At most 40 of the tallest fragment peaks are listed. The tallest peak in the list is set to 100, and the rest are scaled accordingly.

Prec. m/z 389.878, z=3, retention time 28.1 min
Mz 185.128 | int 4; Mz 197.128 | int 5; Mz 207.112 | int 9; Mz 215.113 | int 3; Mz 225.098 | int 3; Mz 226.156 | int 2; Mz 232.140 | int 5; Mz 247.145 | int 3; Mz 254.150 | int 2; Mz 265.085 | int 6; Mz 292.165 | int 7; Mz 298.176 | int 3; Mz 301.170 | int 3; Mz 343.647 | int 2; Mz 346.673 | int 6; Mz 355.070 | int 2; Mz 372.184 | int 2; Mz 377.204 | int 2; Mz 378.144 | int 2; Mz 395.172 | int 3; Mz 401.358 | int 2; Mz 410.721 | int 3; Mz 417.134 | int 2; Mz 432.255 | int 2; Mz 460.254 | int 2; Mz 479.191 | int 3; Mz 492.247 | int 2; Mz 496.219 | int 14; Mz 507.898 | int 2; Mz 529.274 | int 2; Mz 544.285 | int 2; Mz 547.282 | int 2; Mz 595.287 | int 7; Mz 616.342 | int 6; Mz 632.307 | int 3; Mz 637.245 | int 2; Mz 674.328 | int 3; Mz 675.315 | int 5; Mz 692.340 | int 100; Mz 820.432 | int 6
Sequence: LAYKPVTM[Dioxidation]GR
Reliability: 90%
PTMs: dioxidation on M8 | Monoisotopic mass: 1166.6118 Da | Matched intensity: 78% | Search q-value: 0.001 | From protein: succinate dehydrogenase (CT2042, Q8KAV9) | Position in protein: 550-559 | Neutral mass: 1166.612 Da | Order not shown by the fragments: L1-A2, G9-R10
Labelled peaks: b2 = 185.128 | int(PV) = 197.128 | y2-NH3 = 215.113 | int(KP) = 226.156 | y2 = 232.140 | int(TM[Dioxidation]) = 265.085 | int(YK) = 292.165 | int(PVT) = 298.176 | y6^2+ = 346.673 | y3-NH3 = 378.144 | y3 = 395.172 | y7^2+ = 410.721 | int(AYKP) = 460.254 | y4-NH3 = 479.191 | y4 = 496.219 | y5 = 595.287 | y6-H2O = 674.328 | y6-NH3 = 675.315 | y6 = 692.340 | y7 = 820.432

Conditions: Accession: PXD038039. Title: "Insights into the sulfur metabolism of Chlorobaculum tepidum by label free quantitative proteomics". Sample origin: Chlorobaculum tepidum TLS. Conditions of this sample: material: extracellular sulfur globules; time: 40 hours post incubation. Digest: trypsin. Fragmentation method: HCD.